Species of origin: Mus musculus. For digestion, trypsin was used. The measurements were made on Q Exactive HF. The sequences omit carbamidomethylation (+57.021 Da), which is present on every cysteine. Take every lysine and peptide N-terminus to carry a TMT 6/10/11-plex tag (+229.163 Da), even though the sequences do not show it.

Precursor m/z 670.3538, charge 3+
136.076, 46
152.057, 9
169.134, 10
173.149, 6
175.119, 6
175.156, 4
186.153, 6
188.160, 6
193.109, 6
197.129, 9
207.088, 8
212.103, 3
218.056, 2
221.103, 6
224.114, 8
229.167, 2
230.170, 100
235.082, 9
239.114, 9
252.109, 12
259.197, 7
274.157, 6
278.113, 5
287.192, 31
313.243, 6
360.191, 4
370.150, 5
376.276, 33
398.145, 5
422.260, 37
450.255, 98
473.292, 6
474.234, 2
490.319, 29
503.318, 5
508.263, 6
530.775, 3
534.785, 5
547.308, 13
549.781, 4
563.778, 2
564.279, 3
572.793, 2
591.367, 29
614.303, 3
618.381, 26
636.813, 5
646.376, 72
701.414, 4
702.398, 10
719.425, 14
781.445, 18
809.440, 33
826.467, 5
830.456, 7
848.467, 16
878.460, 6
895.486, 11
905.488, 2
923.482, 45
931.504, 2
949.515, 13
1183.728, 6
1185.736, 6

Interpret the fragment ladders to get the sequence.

The neutral mass calculated from the precursor m/z 670.3538 and charge 3+ is 2008.040 Da.

y series from the C-terminal end, starting value H2O + H+ (19.018):
y1 376.276: +357.258 = K(+229.16)
y2 490.319: +114.043 = N
y3 591.367: +101.048 = T
y4 719.425: +128.058 = Q
y5 848.467: +129.042 = E
y6 949.515: +101.048 = T
From the final y ion to the whole peptide (MH+): 1059.53 = a stretch of undetermined residues

The b ions, taken from the N-terminus, build up from a proton (1.007):
b1 287.192: +286.185 = G with the terminal +229.16
b2 450.255: +163.063 = Y
b3 547.308: +97.053 = P
b4 646.376: +99.068 = V
b5 809.440: +163.064 = Y
b6 923.482: +114.042 = N

b 923.482 plus y 949.515 differs from the neutral mass plus two protons by 137.06 = H

The spectrum matches GYPVYNHTEQTNK, whose calculated mass is 2008.042 Da.

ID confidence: 99%
Fragment annotation: 376.276: y1, 490.319: y2, 591.367: y3, 719.425: y4, 848.467: y5, 949.515: y6, 287.192: b1, 450.255: b2, 547.308: b3, 646.376: b4, 809.440: b5, 923.482: b6, 530.775: b7++, 473.292: y2-NH3, 701.414: y4-H2O, 702.398: y4-NH3, 830.456: y5-H2O, 931.504: y6-H2O, 534.785: y7-H2O++, 636.813: b9-H2O++, 259.197: a1, 422.260: a2, 618.381: a4, 781.445: a5, 895.486: a6, 169.134: int PV-CO, 197.129: int PV, 221.103: int HT-H2O, 224.114: int NH-CO, 239.114: int HT, 252.109: int NH, 278.113: int YN, 360.191: int YPV, 474.234: int PVYN, 136.076: imm(Y), 230.170: whole tag